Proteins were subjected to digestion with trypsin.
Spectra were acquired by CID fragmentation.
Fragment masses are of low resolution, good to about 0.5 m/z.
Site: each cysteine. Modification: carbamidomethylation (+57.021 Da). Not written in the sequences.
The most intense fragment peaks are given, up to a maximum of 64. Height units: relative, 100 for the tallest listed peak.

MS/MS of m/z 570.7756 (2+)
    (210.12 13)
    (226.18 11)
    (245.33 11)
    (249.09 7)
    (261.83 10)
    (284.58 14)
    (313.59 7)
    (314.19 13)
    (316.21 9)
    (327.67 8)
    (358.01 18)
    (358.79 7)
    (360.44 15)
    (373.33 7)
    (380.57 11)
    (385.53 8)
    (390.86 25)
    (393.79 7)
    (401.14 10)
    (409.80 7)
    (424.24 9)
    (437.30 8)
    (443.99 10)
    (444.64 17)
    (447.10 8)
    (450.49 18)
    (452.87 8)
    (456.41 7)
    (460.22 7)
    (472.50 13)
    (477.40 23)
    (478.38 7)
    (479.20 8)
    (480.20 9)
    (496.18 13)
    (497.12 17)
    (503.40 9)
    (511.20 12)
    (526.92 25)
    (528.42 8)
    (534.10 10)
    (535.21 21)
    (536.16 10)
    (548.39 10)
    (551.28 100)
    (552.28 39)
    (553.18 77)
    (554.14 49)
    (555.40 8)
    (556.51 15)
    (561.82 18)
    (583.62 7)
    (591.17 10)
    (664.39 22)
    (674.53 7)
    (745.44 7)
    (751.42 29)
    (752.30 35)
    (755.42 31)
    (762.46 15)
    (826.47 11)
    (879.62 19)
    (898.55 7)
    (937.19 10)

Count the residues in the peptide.
The peptide is 10 residues long.

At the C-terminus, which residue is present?
Arginine, i.e. R.

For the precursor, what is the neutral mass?
1139.537 Da, calculated as (m/z − 1.00728) × 2.

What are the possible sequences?
FNQSLGDFGR
Chance of being right: 0.99

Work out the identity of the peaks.
b3-NH3+ (373.33) | b4-NH3+ (460.22) | b4+ (477.40) | b4+ isotope (478.38) | y5+ (551.28) | y5+ isotope (552.28) | parent-H2O++ (561.82) | y6+ (664.39) | b7-NH3+ (745.44) | y7+ (751.42) | b7+ (762.46) | y8+ (879.62)